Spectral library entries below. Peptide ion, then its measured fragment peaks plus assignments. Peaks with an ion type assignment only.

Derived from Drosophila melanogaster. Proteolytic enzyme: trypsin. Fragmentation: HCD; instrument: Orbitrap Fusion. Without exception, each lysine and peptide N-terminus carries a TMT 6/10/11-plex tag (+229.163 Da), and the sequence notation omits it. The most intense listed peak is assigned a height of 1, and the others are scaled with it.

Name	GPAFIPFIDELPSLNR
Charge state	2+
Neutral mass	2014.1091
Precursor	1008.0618
602.3492 (Intensität 1.00) b4
1300.6877 (Intensität 0.60) y11
715.4333 (Intensität 0.57) b5
828.4567 (Intensität 0.53) y7
574.3544 (Intensität 0.50) a4
455.2809 (Intensität 0.33) b3
230.1700 (Intensität 0.29) cleaved tag
699.4141 (Intensität 0.27) y6
687.4384 (Intensität 0.23) a5
287.1913 (Intensität 0.22) b1
586.3301 (Intensität 0.20) y5
427.2860 (Intensität 0.17) a3
569.3036 (Intensität 0.15) y5-NH3
473.2387 (Intensität 0.13) internal PFID
175.1189 (Intensität 0.12) y1
602.2826 (Intensität 0.11) internal PFIDE
1413.7721 (Intensität 0.08) y12
259.1964 (Intensität 0.08) a1
959.5544 (Intensität 0.08) b7
1316.7069 (Intensität 0.08) b10
316.1651 (Intensität 0.08) internal PAF
245.1282 (Intensität 0.07) internal PF
943.4839 (Intensität 0.07) y8
1187.6654 (Intensität 0.07) b9
715.3677 (Intensität 0.07) internal PFIDEL
272.1350 (Intensität 0.06) y2-NH3
810.4461 (Intensität 0.05) y7-H2O
358.2115 (Intensität 0.05) internal FIP
1728.9305 (Intensität 0.05) y15
1283.6655 (Intensität 0.04) y11-NH3
169.0971 (Intensität 0.04) internal PA
1056.5675 (Intensität 0.04) y9
217.1334 (Intensität 0.04) internal PF-CO
1560.8398 (Intensität 0.04) y13
1203.6355 (Intensität 0.04) y10
412.2182 (Intensität 0.04) internal PSLN
526.2983 (Intensität 0.04) internal PAFIP
384.2440 (Intensität 0.03) b2
1429.7910 (Intensität 0.03) b11
185.0921 (Intensität 0.03) internal PS
429.2471 (Intensität 0.03) internal PAFI
682.3864 (Intensität 0.03) y6-NH3
280.1652 (Intensität 0.03) internal LPS-H2O
358.1604 (Intensität 0.03) internal IDE
1282.6788 (Intensität 0.03) y11-H2O
1072.6385 (Intensität 0.03) b8
289.1615 (Intensität 0.03) y2
931.5601 (Intensität 0.02) a7
385.2188 (Intensität 0.02) y3-NH3
298.1756 (Intensität 0.02) internal LPS
926.4567 (Intensität 0.02) y8-NH3
402.2451 (Intensität 0.02) y3
167.0815 (Intensität 0.02) internal PS-H2O
158.0923 (Intensität 0.02) y1-NH3
Chance of being right: 0.99

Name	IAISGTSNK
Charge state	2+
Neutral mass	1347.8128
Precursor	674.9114
230.1696 (Intensität 1.00) cleaved tag
414.2902 (Intensität 0.48) b2
822.4501 (Intensität 0.45) y6
343.2532 (Intensität 0.39) b1
1006.5705 (Intensität 0.38) y8
315.2584 (Intensität 0.27) a1
527.3740 (Intensität 0.25) b3
376.2745 (Intensität 0.19) y1
935.5339 (Intensität 0.18) y7
735.4180 (Intensität 0.17) y5
577.3492 (Intensität 0.12) y3
614.4059 (Intensität 0.12) b4
490.3170 (Intensität 0.08) y2
772.4747 (Intensität 0.07) b6
678.3963 (Intensität 0.06) y4
671.4273 (Intensität 0.06) b5
386.2953 (Intensität 0.05) a2
499.3791 (Intensität 0.05) a3
666.4003 (Intensität 0.05) precursor-NH3 2+
665.9080 (Intensität 0.05) precursor-H2O 2+
973.5498 (Intensität 0.05) b8
859.5063 (Intensität 0.04) b7
988.5615 (Intensität 0.03) y8-H2O
804.4395 (Intensität 0.02) y6-H2O
989.5438 (Intensität 0.02) y8-NH3
744.4799 (Intensität 0.02) a6
717.4093 (Intensität 0.02) y5-H2O
Chance of being right: 0.99

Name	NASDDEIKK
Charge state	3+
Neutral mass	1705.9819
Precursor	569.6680
230.1698 (Intensität 1.00) cleaved tag
488.3329 (Intensität 0.47) y4 2+
732.3351 (Intensität 0.46) b5
376.2750 (Intensität 0.35) y1
617.3084 (Intensität 0.33) b4
545.8464 (Intensität 0.31) y5 2+
344.2124 (Intensität 0.26) b1
861.3779 (Intensität 0.24) b6
682.3941 (Intensität 0.16) y8 2+
423.8116 (Intensität 0.15) y3 2+
415.2494 (Intensität 0.14) b2
646.8757 (Intensität 0.12) y7 2+
974.4619 (Intensität 0.11) b7
563.9940 (Intensität 0.11) precursor-NH3 3+
666.3631 (Intensität 0.09) b8 2+
316.2176 (Intensität 0.08) a1
733.5325 (Intensität 0.08) y2
502.2812 (Intensität 0.07) b3
387.2543 (Intensität 0.06) a2
563.6632 (Intensität 0.06) precursor-H2O 3+
367.2695 (Intensität 0.05) y2 2+
479.3273 (Intensität 0.05) y4-H2O 2+
833.3828 (Intensität 0.05) a6
603.3596 (Intensität 0.04) y6 2+
Chance of being right: 0.99

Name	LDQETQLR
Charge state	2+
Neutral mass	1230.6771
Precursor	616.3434
230.1696 (Intensität 1.00) cleaved tag
175.1185 (Intensität 0.36) y1
774.4088 (Intensität 0.29) y6
458.2800 (Intensität 0.23) b2
715.3812 (Intensität 0.19) b4
343.2532 (Intensität 0.12) b1
517.3074 (Intensität 0.12) y4
889.4349 (Intensität 0.11) y7
586.3375 (Intensität 0.11) b3
158.0921 (Intensität 0.11) y1-NH3
944.4871 (Intensität 0.10) b6
816.4290 (Intensität 0.09) b5
315.2583 (Intensität 0.08) a1
288.2020 (Intensität 0.07) y2
271.1754 (Intensität 0.06) y2-NH3
687.3861 (Intensität 0.06) a4
916.4927 (Intensität 0.06) a6
Chance of being right: 0.99

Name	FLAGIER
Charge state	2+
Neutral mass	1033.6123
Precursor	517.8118
618.3799 (Intensität 1.00) b4
175.1187 (Intensität 0.74) y1
230.1697 (Intensität 0.47) cleaved tag
731.4639 (Intensität 0.33) b5
377.2376 (Intensität 0.31) b1
490.3215 (Intensität 0.27) b2
658.3868 (Intensität 0.25) y6
561.3584 (Intensität 0.25) b3
703.4690 (Intensität 0.20) a5
860.5063 (Intensität 0.19) b6
545.3030 (Intensität 0.17) y5
349.2427 (Intensität 0.15) a1
287.1342 (Intensität 0.13) y2-NH3
158.0922 (Intensität 0.12) y1-NH3
474.2660 (Intensität 0.09) y4
462.3264 (Intensität 0.06) a2
242.1494 (Intensität 0.06) internal LAG
508.8069 (Intensität 0.05) precursor-H2O 2+
832.5115 (Intensität 0.05) a6
528.2764 (Intensität 0.05) y5-NH3
304.1608 (Intensität 0.05) y2
457.2394 (Intensität 0.04) y4-NH3
120.0806 (Intensität 0.04) Imm-F
143.1176 (Intensität 0.03) internal GI-CO
641.3597 (Intensität 0.03) y6-NH3
371.1918 (Intensität 0.03) internal AGIE
533.3633 (Intensität 0.03) a3
400.2181 (Intensität 0.03) y3-NH3
171.1125 (Intensität 0.02) internal GI
243.1333 (Intensität 0.02) internal IE
590.3852 (Intensität 0.02) a4
157.1081 (Intensität 0.02) y1-H2O
417.2448 (Intensität 0.02) y3
Chance of being right: 0.99